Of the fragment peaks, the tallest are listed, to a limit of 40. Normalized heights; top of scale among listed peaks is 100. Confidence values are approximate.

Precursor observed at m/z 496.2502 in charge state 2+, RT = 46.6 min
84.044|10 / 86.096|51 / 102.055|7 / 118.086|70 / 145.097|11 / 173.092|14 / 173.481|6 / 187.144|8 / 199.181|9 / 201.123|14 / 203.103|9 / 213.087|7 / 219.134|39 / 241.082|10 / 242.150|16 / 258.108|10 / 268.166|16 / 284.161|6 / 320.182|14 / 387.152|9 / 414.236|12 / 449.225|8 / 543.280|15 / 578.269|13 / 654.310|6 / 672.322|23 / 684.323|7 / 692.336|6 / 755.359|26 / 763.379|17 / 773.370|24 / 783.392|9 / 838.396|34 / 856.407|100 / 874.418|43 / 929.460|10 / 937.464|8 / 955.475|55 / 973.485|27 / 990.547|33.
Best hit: ATLQEETTV, probability 0.99
Modified residues: none
Formula: C41H70N10O18
Cleavages seen: 6 of 8
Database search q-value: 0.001
From protein: WD40 repeat-containing protein SMU1 (SMU1, Q2TAY7)
Position in protein: 28-36
Species: Homo sapiens
Annotated peaks:
84.044|10 <immonium E-H2O> / 86.096|51 <immonium L/I> / 102.055|7 <immonium E> / 118.086|70 <y1> / 145.097|11 <a2> / 173.092|14 <b2> / 173.481|6 <unassigned> / 187.144|8 <unassigned> / 199.181|9 <unassigned> / 201.123|14 <y2-H2O> / 203.103|9 <int TT> / 213.087|7 <unassigned> / 219.134|39 <y2> / 241.082|10 <unassigned> / 242.150|16 <int LQ> / 258.108|10 <int QE> / 268.166|16 <b3-H2O> / 284.161|6 <unassigned> / 320.182|14 <y3> / 387.152|9 <int QEE> / 414.236|12 <b4> / 449.225|8 <y4> / 543.280|15 <b5> / 578.269|13 <y5> / 654.310|6 <b6-H2O> / 672.322|23 <b6> / 684.323|7 <unassigned> / 692.336|6 <unassigned> / 755.359|26 <b7-H2O> / 763.379|17 <unassigned> / 773.370|24 <b7> / 783.392|9 <unassigned> / 838.396|34 <unassigned> / 856.407|100 <b8-H2O> / 874.418|43 <b8> / 929.460|10 <unassigned> / 937.464|8 <unassigned> / 955.475|55 <unassigned> / 973.485|27 <unassigned> / 990.547|33 <unassigned>.

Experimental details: Source organism: Homo sapiens. Sample details: run type: fraction series; strain: SK-N-MC expressing HLA-A*02:01; material: cells; health: Ewing sarcoma; treatment: untreated; extract: HLA class I peptides (bb7.2 immunoprecipitation); fraction: 2. The workflow contained no protease digestion step. Instrument for these spectra: Orbitrap Fusion.